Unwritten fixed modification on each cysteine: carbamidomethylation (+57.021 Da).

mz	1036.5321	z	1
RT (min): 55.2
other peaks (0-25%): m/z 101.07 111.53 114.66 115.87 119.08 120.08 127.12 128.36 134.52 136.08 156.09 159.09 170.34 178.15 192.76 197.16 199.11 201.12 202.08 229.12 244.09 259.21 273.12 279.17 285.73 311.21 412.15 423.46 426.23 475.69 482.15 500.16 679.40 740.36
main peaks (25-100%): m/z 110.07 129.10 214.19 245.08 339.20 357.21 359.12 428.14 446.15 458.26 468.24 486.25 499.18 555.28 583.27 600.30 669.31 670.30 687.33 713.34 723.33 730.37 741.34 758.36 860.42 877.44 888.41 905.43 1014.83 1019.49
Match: KLDENSAFL
ID confidence: confident, 99%
Modified residues: none; Calculated monoisotopic mass: 1035.5237 Da; Backbone bonds with an ion: 6 of 8; Measured neutral mass: 1035.525 Da; Order not fixed by the main ion series: K1-D3
Peak assignments: 758.36 = b7+ | 905.43 = b8+ | 357.21 = b3+ | 583.27 = b5-NH3+ | 730.37 = a7+ | 687.33 = b6+ | 741.34 = b7-NH3+ | 486.25 = b4+ | 877.44 = a8+ | 359.12 = int(DEN) | 600.30 = b5+ | 1019.49 = precursor-NH3+ | 670.30 = b6-NH3+ | 446.15 = int(DENS) | 245.08 = int(DE) | 458.26 = a4+ | 468.24 = b4-H2O+ | 214.19 = a2+ | 669.31 = b6-H2O+ | 120.08 = F immonium | 740.36 = b7-H2O+ | 273.12 = int(NSA) | 201.12 = int(LD-CO) | 279.17 = y2+ | 244.09 = int(EN) | 229.12 = int(LD) | 202.08 = int(NS)

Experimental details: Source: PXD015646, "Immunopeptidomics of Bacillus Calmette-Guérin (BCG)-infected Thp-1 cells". Conditions of this sample: organism: Homo sapiens infected with Mycobacterium bovis BCG; strain: THP-1; material: macrophage-like cells (PMA-differentiated); treatment: infection with BCG-GFP; extract: HLA class I-bound peptides (W6/32 immunoprecipitation); fraction: pooled odd HPLC fractions. Undigested sample; no protease applied. Instrument | Orbitrap Fusion Lumos.